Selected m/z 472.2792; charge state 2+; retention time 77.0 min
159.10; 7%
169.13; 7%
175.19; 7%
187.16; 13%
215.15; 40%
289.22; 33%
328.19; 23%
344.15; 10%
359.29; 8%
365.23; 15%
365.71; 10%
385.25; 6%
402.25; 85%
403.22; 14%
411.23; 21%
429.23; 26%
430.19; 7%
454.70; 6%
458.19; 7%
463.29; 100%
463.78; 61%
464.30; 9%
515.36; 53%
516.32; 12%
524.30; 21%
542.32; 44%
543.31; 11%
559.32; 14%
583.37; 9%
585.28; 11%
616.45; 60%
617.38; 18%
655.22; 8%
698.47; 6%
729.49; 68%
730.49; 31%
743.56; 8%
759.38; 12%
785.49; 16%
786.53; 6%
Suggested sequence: VDLTLLNR, near certain, 99%
Modifications: none
Theoretical neutral mass: 942.5498 Da
Precursor error: -6.3 ppm
Explained intensity: 77%
Bond coverage: 6 of 7
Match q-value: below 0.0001
Species: Prymnesium parvum
Interpreted peaks: 175.19 y1 | 289.22 y2 | 402.25 y3 | 515.36 y4 | 616.45 y5 | 729.49 y6 | 365.23 y6++ | 215.15 b2 | 328.19 b3 | 429.23 b4 | 542.32 b5 | 385.25 y3-NH3 | 411.23 b4-H2O | 524.30 b5-H2O | 187.16 a2 | 463.29 precursor-H2O++ | 403.22 y3 isotope | 430.19 b4 isotope | 516.32 y4 isotope | 543.31 b5 isotope | 617.38 y5 isotope | 730.49 y6 isotope

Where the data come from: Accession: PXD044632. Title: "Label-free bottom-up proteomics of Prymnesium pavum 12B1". Sample from Prymnesium parvum. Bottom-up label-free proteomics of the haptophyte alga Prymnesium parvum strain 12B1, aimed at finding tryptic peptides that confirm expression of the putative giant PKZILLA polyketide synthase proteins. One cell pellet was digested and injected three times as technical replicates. Sample details: strain: 12B1; material: lyophilized cell pellet; extract: tryptic peptides (urea/SDS lysate). The proteins had been digested by trypsin. Mass spectrometer Orbitrap Fusion, fragmentation CID. Fragment m/z values are accurate only to about 0.5.